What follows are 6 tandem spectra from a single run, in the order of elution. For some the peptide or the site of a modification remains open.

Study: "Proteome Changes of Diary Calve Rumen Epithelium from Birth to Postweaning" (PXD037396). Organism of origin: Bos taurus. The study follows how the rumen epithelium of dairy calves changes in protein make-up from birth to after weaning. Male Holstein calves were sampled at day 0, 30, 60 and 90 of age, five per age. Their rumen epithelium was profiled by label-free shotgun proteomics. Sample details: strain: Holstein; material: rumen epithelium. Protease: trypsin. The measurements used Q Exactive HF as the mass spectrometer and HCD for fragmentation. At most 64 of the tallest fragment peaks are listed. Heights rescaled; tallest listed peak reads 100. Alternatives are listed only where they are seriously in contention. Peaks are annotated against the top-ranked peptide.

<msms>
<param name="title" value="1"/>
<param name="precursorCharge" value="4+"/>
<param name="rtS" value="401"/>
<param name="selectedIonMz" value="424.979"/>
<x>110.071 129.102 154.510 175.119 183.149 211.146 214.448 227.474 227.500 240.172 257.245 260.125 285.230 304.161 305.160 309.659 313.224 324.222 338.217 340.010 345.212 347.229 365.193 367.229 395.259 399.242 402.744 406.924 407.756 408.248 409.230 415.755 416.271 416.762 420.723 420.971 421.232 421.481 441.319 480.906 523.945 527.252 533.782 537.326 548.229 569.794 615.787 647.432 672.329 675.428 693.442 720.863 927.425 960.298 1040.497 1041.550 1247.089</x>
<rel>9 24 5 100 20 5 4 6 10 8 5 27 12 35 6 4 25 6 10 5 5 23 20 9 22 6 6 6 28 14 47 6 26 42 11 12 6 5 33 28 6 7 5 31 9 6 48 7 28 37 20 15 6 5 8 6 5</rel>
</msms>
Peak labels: b2++ (129.102), y1 (175.119), b2-NH3 (240.172), y2 (304.161), prec-NH3++++ (420.723), prec-NH3++++ isotope (420.971), y12+++ (480.906), y4 (548.229), y10++ (615.787), y11++ (672.329)
Assignment: KKPLGERPKDEDER
Reliability: probable
Competing matches: n/a
Modified residues: none
Backbone bonds with an ion: 6 of 13
Protein's organism: Bos taurus

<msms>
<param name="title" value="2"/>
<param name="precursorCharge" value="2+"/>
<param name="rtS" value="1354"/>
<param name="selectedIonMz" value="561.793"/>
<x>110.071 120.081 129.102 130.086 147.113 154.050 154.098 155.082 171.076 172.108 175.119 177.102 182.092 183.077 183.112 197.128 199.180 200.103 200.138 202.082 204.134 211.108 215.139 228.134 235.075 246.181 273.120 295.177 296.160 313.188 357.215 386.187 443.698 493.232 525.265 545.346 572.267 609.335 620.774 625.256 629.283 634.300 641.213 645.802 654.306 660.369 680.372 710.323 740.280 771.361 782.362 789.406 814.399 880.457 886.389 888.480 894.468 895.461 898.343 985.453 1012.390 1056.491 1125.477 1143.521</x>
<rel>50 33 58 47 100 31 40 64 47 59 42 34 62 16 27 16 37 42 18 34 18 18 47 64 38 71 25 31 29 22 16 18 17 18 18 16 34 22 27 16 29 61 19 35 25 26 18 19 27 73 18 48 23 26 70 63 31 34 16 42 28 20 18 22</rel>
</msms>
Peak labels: none made
Assignment: unknown
Several fragments fit a peptide of similar m/z: QALLNSAVDHGSDEVK/3 at m/z 561.61, with y1 (147.113), b2 (200.103), y2 (246.181), b3 (313.188), y6 (634.300), y7 (771.361), y8 (886.389), y9 (985.453), y10 (1056.491), y11 (1143.521)

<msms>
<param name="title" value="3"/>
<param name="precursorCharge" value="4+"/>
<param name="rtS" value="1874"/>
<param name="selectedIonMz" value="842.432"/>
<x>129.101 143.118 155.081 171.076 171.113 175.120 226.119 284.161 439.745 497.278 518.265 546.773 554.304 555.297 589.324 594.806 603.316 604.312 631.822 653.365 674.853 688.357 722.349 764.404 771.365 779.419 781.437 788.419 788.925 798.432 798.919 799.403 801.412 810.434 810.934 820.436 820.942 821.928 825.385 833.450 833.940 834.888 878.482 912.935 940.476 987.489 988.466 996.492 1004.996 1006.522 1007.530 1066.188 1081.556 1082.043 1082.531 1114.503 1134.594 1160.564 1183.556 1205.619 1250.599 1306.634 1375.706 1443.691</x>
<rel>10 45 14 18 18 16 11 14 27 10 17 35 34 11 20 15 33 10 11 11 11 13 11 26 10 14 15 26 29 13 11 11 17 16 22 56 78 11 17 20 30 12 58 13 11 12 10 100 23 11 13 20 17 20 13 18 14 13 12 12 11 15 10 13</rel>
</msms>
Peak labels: none made
Assignment: not identified

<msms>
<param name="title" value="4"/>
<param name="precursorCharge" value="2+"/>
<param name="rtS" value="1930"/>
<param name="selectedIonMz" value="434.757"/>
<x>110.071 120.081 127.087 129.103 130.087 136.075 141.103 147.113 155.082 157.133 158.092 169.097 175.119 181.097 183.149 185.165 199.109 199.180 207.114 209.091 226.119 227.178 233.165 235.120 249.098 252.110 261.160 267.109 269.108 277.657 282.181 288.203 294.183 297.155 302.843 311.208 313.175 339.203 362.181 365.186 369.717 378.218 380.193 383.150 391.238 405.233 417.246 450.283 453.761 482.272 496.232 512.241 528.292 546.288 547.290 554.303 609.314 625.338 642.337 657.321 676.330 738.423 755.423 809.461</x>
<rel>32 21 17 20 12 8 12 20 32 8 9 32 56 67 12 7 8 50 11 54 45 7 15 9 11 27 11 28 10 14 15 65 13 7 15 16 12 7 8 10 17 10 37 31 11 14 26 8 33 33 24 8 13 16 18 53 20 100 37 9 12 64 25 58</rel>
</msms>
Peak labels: imm H (110.071), y1-H2O (129.103), y1-NH3 (130.087), y1 (147.113), a2 (185.165), y6++ (378.218), y3 (391.238), y4 (528.292), b5 (609.314), y6 (755.423)
Assignment: LVQHMLK
Reliability: possible
Competing matches: n/a
Probably co-isolated: EPLGPALAHELR/3 at m/z 434.91, with y1 (175.119), y2 (288.203), y3 (417.246), y4 (554.303), y5 (625.338), y6 (738.423), y7 (809.461)

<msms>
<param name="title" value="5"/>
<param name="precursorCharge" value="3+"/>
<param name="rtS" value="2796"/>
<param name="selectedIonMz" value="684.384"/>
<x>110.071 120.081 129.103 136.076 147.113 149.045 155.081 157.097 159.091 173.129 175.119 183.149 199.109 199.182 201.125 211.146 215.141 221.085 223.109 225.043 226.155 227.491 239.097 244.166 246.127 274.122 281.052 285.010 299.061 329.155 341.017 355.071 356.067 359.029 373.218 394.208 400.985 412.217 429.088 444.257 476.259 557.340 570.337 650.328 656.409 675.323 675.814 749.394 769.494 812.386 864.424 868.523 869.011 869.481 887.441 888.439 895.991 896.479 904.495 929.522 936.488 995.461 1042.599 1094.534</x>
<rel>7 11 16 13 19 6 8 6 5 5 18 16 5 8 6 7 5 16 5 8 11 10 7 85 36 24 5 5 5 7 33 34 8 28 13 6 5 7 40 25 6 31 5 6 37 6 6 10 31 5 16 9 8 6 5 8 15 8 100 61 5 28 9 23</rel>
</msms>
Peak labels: none made
Assignment: unidentified

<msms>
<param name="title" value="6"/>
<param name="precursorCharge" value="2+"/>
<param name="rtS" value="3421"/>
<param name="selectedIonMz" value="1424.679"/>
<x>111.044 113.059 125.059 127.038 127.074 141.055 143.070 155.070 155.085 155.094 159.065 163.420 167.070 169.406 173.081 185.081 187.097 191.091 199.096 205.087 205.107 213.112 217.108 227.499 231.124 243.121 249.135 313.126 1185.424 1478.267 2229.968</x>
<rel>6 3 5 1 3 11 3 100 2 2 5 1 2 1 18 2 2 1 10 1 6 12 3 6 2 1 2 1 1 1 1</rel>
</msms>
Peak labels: none made
Assignment: none found